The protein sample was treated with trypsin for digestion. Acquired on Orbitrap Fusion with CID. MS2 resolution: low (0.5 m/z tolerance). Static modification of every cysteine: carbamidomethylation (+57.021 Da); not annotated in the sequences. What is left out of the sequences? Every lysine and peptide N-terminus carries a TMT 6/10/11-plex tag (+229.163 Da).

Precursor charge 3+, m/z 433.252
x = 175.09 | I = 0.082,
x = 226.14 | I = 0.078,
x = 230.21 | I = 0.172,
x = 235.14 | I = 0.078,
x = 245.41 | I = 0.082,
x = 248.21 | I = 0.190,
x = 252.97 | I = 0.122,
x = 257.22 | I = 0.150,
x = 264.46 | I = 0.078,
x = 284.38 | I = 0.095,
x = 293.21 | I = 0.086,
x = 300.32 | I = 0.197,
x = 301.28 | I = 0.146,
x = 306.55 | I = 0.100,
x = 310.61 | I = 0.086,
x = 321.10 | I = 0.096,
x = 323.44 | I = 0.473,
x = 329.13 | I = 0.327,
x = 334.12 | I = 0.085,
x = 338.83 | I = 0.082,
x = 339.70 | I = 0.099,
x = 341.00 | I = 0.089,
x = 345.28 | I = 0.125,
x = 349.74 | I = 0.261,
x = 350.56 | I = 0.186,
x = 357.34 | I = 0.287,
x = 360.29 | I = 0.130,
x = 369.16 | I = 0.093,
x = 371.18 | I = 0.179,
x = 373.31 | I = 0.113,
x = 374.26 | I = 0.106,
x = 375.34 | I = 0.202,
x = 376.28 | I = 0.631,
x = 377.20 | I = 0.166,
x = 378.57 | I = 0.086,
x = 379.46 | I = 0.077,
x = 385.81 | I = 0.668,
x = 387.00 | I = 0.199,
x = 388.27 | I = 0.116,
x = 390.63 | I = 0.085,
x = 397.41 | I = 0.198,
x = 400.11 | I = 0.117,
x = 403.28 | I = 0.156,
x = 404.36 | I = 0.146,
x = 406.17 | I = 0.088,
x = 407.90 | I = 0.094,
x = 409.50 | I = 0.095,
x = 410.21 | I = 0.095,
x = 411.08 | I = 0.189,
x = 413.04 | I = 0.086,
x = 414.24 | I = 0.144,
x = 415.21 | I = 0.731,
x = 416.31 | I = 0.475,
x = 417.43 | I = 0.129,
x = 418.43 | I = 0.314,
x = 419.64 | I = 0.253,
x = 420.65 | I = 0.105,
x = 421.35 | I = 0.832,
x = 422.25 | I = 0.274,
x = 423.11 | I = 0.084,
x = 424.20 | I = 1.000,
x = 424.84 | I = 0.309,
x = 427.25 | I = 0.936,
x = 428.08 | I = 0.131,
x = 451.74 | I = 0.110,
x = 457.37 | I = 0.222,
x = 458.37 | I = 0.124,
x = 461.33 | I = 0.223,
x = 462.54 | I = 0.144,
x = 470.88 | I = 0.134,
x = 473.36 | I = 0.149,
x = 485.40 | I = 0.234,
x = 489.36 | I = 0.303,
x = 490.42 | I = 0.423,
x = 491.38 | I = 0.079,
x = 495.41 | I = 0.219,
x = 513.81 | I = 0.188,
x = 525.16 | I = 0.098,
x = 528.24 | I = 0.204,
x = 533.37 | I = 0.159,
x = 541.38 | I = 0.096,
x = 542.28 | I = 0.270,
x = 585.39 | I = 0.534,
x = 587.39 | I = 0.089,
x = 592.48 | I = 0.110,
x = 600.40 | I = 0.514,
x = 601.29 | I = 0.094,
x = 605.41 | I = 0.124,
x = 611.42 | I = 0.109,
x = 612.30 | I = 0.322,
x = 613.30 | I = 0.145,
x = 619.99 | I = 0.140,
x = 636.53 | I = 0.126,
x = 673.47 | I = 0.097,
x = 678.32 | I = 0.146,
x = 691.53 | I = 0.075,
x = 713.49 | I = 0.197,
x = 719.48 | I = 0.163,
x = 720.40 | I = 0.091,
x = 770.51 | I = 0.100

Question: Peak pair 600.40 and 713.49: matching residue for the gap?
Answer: The spacing of 113.09 matches leucine or isoleucine (L/I), whose residue mass is 113.08.

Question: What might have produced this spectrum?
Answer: AEVALGAQGPR [99%]

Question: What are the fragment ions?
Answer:
y1+	175.09
y3+	329.13
y4+	457.37
y5+	528.24
y5++	264.46
y6+	585.39
y6++	293.21
y7++	349.74
b4+	600.40
b5+	713.49
b5++	357.34
b6+	770.51
b7++	421.35
b8++	485.40
precursor-H2O+++	427.25
b4+ 13C	601.29

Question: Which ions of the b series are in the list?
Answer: b4, b5, b6, b7 and b8.

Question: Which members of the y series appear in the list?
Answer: y1, y3, y4, y5, y6 and y7.

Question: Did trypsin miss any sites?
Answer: There are none.

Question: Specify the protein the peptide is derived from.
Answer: Scavenger receptor class F member 2 (SCARF2, Q96GP6), residues 789 to 799.